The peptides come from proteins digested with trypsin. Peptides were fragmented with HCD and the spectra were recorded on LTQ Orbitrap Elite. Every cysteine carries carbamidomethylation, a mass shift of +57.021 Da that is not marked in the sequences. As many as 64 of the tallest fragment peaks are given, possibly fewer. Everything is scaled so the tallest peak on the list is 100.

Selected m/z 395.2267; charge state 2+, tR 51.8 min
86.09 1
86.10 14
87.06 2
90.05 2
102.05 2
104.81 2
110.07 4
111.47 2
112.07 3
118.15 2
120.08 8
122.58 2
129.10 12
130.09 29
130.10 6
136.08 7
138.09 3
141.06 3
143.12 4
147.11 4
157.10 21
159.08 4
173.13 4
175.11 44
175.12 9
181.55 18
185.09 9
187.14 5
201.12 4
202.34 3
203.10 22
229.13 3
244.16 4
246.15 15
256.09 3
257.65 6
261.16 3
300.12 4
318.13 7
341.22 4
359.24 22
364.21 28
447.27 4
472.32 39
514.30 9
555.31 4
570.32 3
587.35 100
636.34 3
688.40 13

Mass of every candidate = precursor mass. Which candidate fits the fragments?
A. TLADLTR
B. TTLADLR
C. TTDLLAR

Choose C, TTDLLAR.

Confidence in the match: very strong, 99%
Ions assigned:
mz,ion
86.10,immonium L/I
175.11,a2
175.12,y1
185.09,b2-H2O
203.10,b2
229.13,y2-NH3
246.15,y2
300.12,b3-H2O
318.13,b3
359.24,y3
472.32,y4
587.35,y5
688.40,y6